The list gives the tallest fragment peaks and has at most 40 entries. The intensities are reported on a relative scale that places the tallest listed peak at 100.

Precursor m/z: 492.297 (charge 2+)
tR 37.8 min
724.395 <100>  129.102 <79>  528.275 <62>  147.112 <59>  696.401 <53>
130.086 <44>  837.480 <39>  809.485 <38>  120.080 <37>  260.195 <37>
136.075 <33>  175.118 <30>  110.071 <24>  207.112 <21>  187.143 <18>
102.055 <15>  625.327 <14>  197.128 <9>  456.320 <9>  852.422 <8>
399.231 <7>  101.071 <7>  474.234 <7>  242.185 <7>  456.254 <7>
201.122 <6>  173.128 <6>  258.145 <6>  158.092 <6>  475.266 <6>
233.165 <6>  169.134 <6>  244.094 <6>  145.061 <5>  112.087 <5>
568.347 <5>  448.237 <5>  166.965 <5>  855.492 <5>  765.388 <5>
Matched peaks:
y1	147.112
y2	260.195
y4	456.320
b3	399.231
b4	528.275
b5	625.327
b6	724.395
b7	837.480
y1-H2O	129.102
y1-NH3	130.086
y2-H2O	242.185
a6	696.401
a7	809.485
int(PV-CO)	169.134
int(PV)	197.128
Imm-E	102.055
Imm-R-NH3	112.087
Rank 1: RIEEPVLK
Match probability: 99%
Modified residues: none
Theoretical neutral mass: 982.5811 Da
Share of listed intensity explained: 69%
Bond coverage: 5 of 7
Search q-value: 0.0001
Source protein: Ribonuclease E (rne, Q9KQG8)
Protein positions: 524-531
Species: Vibrio cholerae

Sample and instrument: Species: Vibrio cholerae O1 biovar El Tor str. N16961. Recorded for this sample: material: cell lysate immunoprecipitate; genotype: wild type with SPA-tagged vcdP over-expression plasmid; treatment: anti-FLAG pull-down; medium: LB; time: mid-log phase. Cleavage enzyme: trypsin. MS/MS on Q Exactive Plus, fragmentation by HCD.